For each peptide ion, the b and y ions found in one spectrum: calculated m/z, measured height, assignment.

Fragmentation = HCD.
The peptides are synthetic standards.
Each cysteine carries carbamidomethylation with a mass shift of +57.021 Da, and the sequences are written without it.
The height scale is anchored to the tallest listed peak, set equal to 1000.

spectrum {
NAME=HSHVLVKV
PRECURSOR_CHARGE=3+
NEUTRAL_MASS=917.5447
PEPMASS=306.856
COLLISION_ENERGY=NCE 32
Product m/z           I         Ion
    118.086         300         y1+
    181.582         360        b3++
    225.098         880         b2+
    231.116         200        b4++
    246.181        1000         y2+
    287.658         140        b5++
    345.250         200         y3+
    362.157         920         b3+
    458.334         120         y4+
    461.226         810         b4+
    574.310         270         b5+
}

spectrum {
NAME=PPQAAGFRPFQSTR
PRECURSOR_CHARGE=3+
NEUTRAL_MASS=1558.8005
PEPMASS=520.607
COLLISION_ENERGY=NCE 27
Product m/z           I         Ion
    175.119          36         y1+
    195.113          36         b2+
    323.171          24         b3+
    368.193          36        y6++
    394.208          24         b4+
    413.222          71        b8++
    465.246          12         b5+
    491.257          12         y4+
    519.778          36        y8++
    548.288          95        y9++
    583.807         167       y10++
    619.325         441       y11++
    638.326          12         y5+
    642.828          12       b12++
    683.355         452       y12++
    693.352          36       b13++
    731.881        1000       y13++
    735.378          83         y6+
}

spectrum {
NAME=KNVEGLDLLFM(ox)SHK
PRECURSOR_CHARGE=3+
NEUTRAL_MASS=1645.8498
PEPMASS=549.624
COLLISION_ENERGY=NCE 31
Product m/z           I         Ion
    147.113         270         y1+
    243.145          40         b2+
    284.172          30         y2+
    333.157         190        y5++
    342.214          40         b3+
    371.204         130         y3+
    389.699         230        y6++
    446.241         120        y7++
    471.256         100         b4+
    491.782          30        b9++
    503.755          40        y8++
    518.239         280         y4+
    528.278         300         b5+
    588.808          30       y10++
    641.362         170         b6+
    653.329         100       y11++
    665.308         990         y5+
    702.863         100       y12++
    756.389        1000         b7+
    759.885          90       y13++
    778.392         490         y6+
    869.473         610         b8+
    891.476         100         y7+
    982.557         140         b9+
   1006.503          40         y8+
}

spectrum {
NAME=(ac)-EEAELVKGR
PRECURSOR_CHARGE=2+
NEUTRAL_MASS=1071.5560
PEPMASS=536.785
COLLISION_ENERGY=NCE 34
Product m/z           I         Ion
    175.119         120         y1+
    232.140         380         y2+
    286.698         130        y5++
    301.103         860         b2+
    351.219         180        y6++
    360.235         690         y3+
    372.140         570         b3+
    386.737         480        y7++
    451.259         450        y8++
    459.304         860         y4+
    501.183         380         b4+
    572.388        1000         y5+
    614.267          70         b5+
    701.430         840         y6+
    772.468         690         y7+
    901.510         390         y8+
}

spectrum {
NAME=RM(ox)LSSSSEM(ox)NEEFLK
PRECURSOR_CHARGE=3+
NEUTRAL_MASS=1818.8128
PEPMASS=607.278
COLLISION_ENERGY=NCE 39
Product m/z           I         Ion
    147.113        1000         y1+
    204.136          60        y3++
    252.634         130        b4++
    260.197         460         y2+
    304.144         200         b2+
    407.265         390         y3+
    417.228         290         b3+
    504.260         290         b4+
    536.308         270         y4+
    591.292         380         b5+
    642.763          30       b11++
    665.350         240         y5+
    678.324         320         b6+
    765.356         260         b7+
    779.393         290         y6+
    894.399         240         b8+
    926.429         100         y7+
}

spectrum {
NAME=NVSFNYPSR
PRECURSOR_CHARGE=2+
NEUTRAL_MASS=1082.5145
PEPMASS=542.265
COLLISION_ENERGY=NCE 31
Product m/z           I         Ion
    175.119          20         y1+
    214.119         170         b2+
    301.151          30         b3+
    359.204         110         y3+
    522.267          70         y4+
    636.310         150         y5+
    783.378         180         y6+
    870.410        1000         y7+
}

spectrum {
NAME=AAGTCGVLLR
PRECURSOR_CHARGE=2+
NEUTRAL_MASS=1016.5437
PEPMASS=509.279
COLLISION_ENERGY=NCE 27
Product m/z           I         Ion
    143.081         470         b2+
    175.119         160         y1+
    200.103         150         b3+
    288.203         150         y2+
    301.151         180         b4+
    359.207         440        y6++
    401.287         400         y3+
    409.731         240        y7++
    438.242         220        y8++
    461.181          40         b5+
    473.761         170        y9++
    500.355         120         y4+
    557.377         810         y5+
    617.271          30         b7+
    717.408        1000         y6+
    730.355          20         b8+
    818.455         220         y7+
    875.477         840         y8+
    946.514          40         y9+
}

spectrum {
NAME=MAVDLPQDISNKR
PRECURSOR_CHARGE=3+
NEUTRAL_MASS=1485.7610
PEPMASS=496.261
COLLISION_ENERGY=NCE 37
Product m/z           I         Ion
    175.119         340         y1+
    203.085         390         b2+
    252.648          10        y4++
    302.153          40         b3+
    303.214          40         y2+
    309.190          20        y5++
    366.704          10        y6++
    417.180          40         b4+
    417.257          40         y3+
    430.733          70        y7++
    479.259        1000        y8++
    504.289         330         y4+
    530.264          20         b5+
    535.801         100        y9++
    593.315          30       y10++
    617.373         390         y5+
    642.849          20       y11++
    678.367          10       y12++
    732.400         590         y6+
    860.458         310         y7+
    957.511         780         y8+
   1070.595          40         y9+
   1185.622          60        y10+
}

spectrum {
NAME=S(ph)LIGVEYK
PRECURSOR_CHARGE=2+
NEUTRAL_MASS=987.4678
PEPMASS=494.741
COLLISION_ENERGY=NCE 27
Product m/z           I         Ion
    147.113         150         y1+
    281.090          60         b2+
    310.176         190         y2+
    354.700         200        y6++
    394.174         100         b3+
    439.219          80         y3+
    538.287          70         y4+
    595.309        1000         y5+
    708.393         560         y6+
    821.477          70         y7+
    842.370          30         b7+
}

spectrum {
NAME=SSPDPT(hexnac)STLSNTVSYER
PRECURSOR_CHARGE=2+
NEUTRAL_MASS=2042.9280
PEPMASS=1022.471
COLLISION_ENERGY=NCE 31
Product m/z           I         Ion
    175.071          90         b2+
    175.119         120         y1+
    304.162          90         y2+
    387.151          80         b4+
    467.225         150         y3+
    484.204          30         b5+
    554.257         480         y4+
    653.325         150         y5+
    754.373         180         y6+
    868.416         350         y7+
    955.448        1000         y8+
   1068.532         600         y9+
   1169.580         490        y10+
   1256.612         560        y11+
   1657.792          30        y13+
}

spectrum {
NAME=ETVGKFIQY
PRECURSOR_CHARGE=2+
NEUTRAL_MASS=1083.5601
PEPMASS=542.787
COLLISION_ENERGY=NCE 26
Product m/z           I         Ion
    182.081        1000         y1+
    231.098         270         b2+
    310.140         320         y2+
    330.166          20         b3+
    387.187          30         b4+
    388.221          20        b7++
    423.224          40         y3+
    427.742          70        y7++
    452.250          50        b8++
    478.266          20        y8++
    515.282          40         b5+
    570.292          30         y4+
    662.351          80         b6+
    698.387          50         y5+
    755.409         740         y6+
    775.435         270         b7+
    854.477         550         y7+
    903.493         250         b8+
    955.525          40         y8+
}

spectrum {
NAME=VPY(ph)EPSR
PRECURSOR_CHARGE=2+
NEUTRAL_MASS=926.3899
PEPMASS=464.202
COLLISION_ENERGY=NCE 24
Product m/z           I         Ion
    197.128          20         b2+
    359.204          20         y3+
    414.668        1000        y6++
    731.276          70         y5+
    828.329          80         y6+
}